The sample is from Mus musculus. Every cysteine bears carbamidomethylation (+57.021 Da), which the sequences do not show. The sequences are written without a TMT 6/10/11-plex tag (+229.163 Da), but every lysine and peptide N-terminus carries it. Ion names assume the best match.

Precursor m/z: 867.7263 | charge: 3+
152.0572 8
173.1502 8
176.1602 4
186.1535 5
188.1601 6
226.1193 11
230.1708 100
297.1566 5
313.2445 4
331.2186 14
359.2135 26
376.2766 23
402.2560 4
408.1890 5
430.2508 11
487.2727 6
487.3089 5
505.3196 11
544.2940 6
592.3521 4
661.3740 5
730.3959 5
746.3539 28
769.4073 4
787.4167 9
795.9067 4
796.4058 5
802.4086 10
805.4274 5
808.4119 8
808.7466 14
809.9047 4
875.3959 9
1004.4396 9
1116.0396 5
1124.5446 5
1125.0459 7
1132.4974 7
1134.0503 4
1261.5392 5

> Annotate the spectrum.
230.17 intact tag; 746.35 b6; 359.21 b1; 376.28 y1; 331.22 a1; 505.32 y2; 430.25 b2; 1004.44 b8; 875.40 b7; 1132.50 b9; 544.29 b4; 487.27 b3; 1261.54 b10; 661.37 y4-H3PO4; 487.31 y2-H2O; 809.90 b11++; 402.26 a2; 592.35 y3

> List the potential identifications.
EAGGSDEEQEKGS[Phospho]S[Phospho]SEK
ID confidence: 0.85
Other contenders: EAGGSDEEQEKGS[Phospho]SS[Phospho]EK [0.15]